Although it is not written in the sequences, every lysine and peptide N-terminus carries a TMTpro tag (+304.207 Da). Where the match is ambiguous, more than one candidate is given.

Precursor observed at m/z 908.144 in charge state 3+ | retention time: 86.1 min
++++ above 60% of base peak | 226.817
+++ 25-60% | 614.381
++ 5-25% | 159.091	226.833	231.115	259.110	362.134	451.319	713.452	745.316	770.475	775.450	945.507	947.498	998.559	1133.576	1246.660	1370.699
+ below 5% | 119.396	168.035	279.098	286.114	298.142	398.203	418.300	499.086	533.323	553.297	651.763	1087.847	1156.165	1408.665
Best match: IDELN(+0.98)GWIYDTVNNGVYK
Est. probability: 95%
PTMs: deamidation on N5
Calculated mass: 2721.4147 Da
Intensity explained: 42%
Measured neutral mass: 2721.410 Da
Residues the ladder does not order: E3-L4, N5-G6, Y9-V12
Ions assigned:
- 451.319: y(1)
- 614.381: y(2)
- 713.452: y(3)
- 770.475: y(4)
- 998.559: y(6)
- 418.300: b(1)
- 533.323: b(2)
- 775.450: b(4)
- 947.498: b(6)
- 1133.576: b(7)
- 1246.660: b(8)
- 279.098: internal YD
- 286.114: internal NNG
- 159.091: immonium W

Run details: The protein sample was treated with trypsin for digestion. Data acquired on Orbitrap Fusion Lumos.